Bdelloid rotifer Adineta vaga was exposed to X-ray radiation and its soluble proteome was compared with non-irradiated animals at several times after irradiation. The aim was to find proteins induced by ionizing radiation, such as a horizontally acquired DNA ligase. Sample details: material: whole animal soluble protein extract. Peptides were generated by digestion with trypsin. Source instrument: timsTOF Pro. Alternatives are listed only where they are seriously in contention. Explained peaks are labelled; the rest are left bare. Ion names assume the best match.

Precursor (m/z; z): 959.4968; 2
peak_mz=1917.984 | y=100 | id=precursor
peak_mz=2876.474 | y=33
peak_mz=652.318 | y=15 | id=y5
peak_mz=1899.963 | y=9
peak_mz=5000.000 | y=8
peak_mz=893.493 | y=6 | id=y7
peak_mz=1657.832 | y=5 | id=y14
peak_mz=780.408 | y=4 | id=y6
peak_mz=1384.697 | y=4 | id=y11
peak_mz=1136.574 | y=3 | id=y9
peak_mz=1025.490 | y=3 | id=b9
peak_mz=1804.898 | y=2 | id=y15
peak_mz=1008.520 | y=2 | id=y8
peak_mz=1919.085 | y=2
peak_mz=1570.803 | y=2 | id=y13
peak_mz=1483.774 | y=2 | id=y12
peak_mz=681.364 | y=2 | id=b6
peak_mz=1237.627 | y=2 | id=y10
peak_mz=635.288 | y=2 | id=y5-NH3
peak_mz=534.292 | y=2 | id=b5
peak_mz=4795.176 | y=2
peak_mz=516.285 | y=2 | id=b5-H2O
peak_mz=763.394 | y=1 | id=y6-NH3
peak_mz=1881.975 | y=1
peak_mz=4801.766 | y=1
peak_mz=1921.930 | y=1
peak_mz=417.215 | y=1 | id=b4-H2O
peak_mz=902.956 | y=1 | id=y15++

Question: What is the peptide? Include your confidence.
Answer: {"IFSSVFTQDLKPENHR": "high, 99%"}

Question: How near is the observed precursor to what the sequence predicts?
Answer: The computed m/z is 959.4945; the error is therefore +2.4 ppm.

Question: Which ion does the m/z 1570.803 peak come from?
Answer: At m/z 1570.803: y13, corresponding to the last 13 residues (SVFTQDLKPENHR), charge 1+.

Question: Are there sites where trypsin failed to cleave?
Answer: None were missed.

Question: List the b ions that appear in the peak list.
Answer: b5, b6 and b9.